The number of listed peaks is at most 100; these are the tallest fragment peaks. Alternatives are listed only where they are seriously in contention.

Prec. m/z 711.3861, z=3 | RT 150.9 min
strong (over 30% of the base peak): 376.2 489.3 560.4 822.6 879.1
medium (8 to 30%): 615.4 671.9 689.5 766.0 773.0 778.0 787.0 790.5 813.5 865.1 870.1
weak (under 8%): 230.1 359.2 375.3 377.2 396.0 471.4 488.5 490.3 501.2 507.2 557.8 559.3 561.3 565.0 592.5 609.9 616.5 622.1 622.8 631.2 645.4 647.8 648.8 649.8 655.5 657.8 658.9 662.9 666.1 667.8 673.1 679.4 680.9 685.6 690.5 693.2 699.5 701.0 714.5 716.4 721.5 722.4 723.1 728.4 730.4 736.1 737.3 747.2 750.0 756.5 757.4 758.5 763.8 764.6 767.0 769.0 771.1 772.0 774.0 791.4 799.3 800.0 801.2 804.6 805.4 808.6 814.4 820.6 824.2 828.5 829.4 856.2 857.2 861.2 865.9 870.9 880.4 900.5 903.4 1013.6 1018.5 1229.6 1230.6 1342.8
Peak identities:
mz,ion
822.6,b15++
879.1,b16++
376.2,y1+
489.3,y2+
560.4,y3+
813.5,b15-H2O++
870.1,b16-H2O++
787.0,b14++
671.9,b12++
790.5,y5+
778.0,b14-H2O++
689.5,y4+
615.4,b11++
722.4,b13++
490.3,y2+ M+1
377.2,y1+ M+1
561.3,y3+ M+1
662.9,b12-H2O++
730.4,y11++
791.4,y5+ M+1
1013.6,b9+
900.5,b8+
557.8,b10++
1342.8,b12+
690.5,y4+ M+1
Peptide call: TAHSFEQVLTDITEAIK[+229.1629], 0.99
Elemental formula: C92[13C]4H155N22[15N]O31 | Theoretical neutral mass: 2131.1364 Da | Precursor error: +0.0 ppm | Bonds covered: 10 of 16 | Precursor neutral mass: 2131.136 Da | Order not fixed by the main ion series: T1-E6, Q7-V8

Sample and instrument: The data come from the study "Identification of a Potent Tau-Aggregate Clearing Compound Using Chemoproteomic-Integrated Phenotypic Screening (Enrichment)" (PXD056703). This sample is of Homo sapiens origin. Chemoproteomic target identification for a tau-aggregate clearing compound: SH-SY5Y cells were treated with photoaffinity/alkyne probe compounds with or without excess competitor compound, and probe-labelled proteins were enriched and quantified by TMT multiplexing. The study aims to find the protein targets (e.g. ER thioredoxin-domain proteins) that mediate tau aggregate clearance. The sample: strain: SH-SY5Y; material: cell lysate; extract: streptavidin enrichment of probe-labelled proteins. Enzymatic digestion was performed using trypsin. The peptide ions were fragmented by CID; the mass spectrometer was Orbitrap Fusion Lumos. Expect fragment mass errors of up to 0.5 m/z.